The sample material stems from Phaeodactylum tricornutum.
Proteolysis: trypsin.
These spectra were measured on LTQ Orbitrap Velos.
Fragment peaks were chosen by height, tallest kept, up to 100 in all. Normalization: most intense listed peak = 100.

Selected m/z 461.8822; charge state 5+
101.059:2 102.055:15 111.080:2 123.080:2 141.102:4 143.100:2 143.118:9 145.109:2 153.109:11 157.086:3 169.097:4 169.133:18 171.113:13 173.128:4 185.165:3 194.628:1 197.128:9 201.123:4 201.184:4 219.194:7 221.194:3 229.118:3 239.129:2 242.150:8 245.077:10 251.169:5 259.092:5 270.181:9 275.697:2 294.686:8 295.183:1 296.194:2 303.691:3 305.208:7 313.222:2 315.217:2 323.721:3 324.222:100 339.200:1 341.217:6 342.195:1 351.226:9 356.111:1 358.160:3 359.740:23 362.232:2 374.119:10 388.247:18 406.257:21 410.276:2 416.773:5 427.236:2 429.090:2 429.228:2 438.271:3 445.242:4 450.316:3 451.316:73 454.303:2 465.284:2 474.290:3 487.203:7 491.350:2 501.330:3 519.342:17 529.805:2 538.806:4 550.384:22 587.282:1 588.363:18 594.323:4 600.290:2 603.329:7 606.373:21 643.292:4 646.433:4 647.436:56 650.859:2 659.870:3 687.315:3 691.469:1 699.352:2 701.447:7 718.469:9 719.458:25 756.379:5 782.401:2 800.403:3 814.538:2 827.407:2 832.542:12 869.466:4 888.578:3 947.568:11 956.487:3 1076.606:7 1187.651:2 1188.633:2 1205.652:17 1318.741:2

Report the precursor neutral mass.
With 1.00728 as the proton mass, (m/z − 1.00728) × 5 = 2304.375 Da.

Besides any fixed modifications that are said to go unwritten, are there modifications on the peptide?
Yes, this peptide has an iTRAQ 8-plex tag on the N-terminus and an iTRAQ 8-plex tag on K16.

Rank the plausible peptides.
(+304.21)-TLSLLDEELVGLAPVK(+304.21)
Estimated probability: 99%

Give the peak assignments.
* 102.06 = Imm-E
* 141.10 = AP-28 internal
* 143.12 = GL-28 internal
* 169.10 = AP internal
* 169.13 = PV-28 internal
* 171.11 = GL internal
* 173.13 = LS-28 internal
* 197.13 = PV internal
* 201.12 = LS internal
* 229.12 = LD internal
* 242.15 = GLA internal
* 245.08 = DE internal
* 259.09 = EE internal
* 270.18 = LVG internal
* 275.70 = y2^2
* 324.22 = y3^2
* 339.20 = GLAP internal
* 341.22 = VGLA internal
* 351.23 = y4-17^2
* 358.16 = LDE internal
* 359.74 = y4^2
* 374.12 = DEE internal
* 406.26 = b1
* 451.32 = y1
* 487.20 = LDEE internal
* 491.35 = a2
* 501.33 = b2-18
* 519.34 = b2
* 550.38 = y2
* 588.36 = b3-18
* 606.37 = b3
* 647.44 = y3
* 701.45 = b4-18
* 718.47 = y4
* 719.46 = b4
* 814.54 = b5-18
* 832.54 = b5
* 888.58 = y6
* 947.57 = b6
* 1076.61 = b7
* 1187.65 = b8-18
* 1205.65 = b8
* 1318.74 = b9

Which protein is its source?
Rubisco expression protein (cbbX, A0A6B9XT36), residues 20 to 35.